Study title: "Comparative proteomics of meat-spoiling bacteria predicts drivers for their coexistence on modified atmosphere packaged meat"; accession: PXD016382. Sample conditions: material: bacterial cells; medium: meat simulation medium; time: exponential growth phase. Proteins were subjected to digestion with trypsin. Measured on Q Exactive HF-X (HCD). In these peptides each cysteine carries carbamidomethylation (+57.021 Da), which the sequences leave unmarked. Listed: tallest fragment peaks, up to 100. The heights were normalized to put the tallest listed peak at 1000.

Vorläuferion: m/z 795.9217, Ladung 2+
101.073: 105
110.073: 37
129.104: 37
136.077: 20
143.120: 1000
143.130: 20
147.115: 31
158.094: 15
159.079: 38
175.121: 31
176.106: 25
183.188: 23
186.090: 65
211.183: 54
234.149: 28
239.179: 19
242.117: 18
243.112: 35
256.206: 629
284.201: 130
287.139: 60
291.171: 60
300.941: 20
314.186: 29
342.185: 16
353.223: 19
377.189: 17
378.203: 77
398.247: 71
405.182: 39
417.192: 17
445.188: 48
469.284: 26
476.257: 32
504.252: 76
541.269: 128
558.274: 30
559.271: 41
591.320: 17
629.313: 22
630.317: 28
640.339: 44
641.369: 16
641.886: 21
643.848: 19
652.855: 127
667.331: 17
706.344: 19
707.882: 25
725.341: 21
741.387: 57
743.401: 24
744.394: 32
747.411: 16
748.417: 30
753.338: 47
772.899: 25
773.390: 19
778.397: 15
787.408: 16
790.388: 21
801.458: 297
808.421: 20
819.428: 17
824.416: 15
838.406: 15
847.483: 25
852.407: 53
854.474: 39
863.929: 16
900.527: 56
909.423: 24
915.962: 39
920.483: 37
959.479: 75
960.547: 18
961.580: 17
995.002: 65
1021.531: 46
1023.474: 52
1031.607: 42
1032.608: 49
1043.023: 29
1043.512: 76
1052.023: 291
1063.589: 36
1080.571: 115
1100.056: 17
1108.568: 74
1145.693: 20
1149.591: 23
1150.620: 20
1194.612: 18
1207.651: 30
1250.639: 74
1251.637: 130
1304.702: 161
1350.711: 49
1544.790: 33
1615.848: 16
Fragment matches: 175.121 y(1), 801.458 y(7), 900.527 y(8), 1063.589 y(9), 1150.620 y(10), 1207.651 y(11), 1304.702 y(12), 652.855 y(12)++, 159.079 b(2), 287.139 b(3), 790.388 b(8), 158.094 y(1)-NH3, 643.848 y(12)-H2O++, 707.882 y(13)-H2O++, 787.408 precursor-NH3++, 101.073 Imm-Q, 136.077 Imm-Y
Proposed peptides: {"TGQPGSYVPVSETIR": "near certain, 99%"}
Mods: none; Molecular formula: C69H111N19O24; Monoisotopic mass: 1589.8049 Da; Intensity explained: 18%; Bonds covered: 8 of 14; Species: Carnobacterium divergens; Neutral mass: 1589.829 Da; Stretches of unproven order: T1-G2, P9-I14